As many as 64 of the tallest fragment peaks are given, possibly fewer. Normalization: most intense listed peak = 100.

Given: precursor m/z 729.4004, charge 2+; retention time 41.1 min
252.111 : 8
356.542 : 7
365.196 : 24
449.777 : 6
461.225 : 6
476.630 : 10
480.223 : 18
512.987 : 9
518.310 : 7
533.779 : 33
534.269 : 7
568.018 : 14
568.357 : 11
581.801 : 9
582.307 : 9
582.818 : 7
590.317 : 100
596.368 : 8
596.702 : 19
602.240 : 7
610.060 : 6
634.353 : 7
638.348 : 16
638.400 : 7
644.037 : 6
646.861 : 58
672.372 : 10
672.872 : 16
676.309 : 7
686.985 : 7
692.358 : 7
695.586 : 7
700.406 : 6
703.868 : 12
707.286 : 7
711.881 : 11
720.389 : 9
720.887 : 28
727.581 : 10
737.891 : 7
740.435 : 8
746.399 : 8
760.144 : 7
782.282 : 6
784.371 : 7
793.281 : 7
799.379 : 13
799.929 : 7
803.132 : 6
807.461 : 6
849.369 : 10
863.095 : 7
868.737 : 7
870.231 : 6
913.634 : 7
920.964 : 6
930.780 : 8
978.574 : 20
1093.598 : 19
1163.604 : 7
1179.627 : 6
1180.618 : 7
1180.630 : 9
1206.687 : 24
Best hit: NHLDYRPVALLF
Estimated confidence: very high
Modifications: none
Monoisotopic mass: 1456.7827 Da
Precursor mass error: +2.4 ppm
Backbone bonds with an ion: 8 of 11
Protein: Phosphatidylinositol 3,4,5-trisphosphate 3-phosphatase and dual-specificity protein phosphatase PTEN (Pten, O08586)
Measured neutral mass: 1456.786 Da
Residues whose order the peaks leave open: Y5-R6, P7-A9
Assignments:
252.11	b2+
365.20	b3+
480.22	b4+
533.78	b9++
581.80	b10-NH3++
582.31	b10-NH3++ iso1
590.32	b10++
638.35	b11-NH3++
646.86	b11++
672.37	y11++
720.39	precursor-H2O++
720.89	precursor-NH3++
799.38	b6+
978.57	y8+
1093.60	y9+
1179.63	b10+
1180.63	b10+ iso1
1206.69	y10+

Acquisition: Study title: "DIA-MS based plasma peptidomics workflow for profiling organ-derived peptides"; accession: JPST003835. Species sampled: Mus musculus. Experimental condition: material: liver; extract: endogenous peptide extract. Protease treatment was omitted before the peptides were measured. The mass spectrometer was timsTOF HT.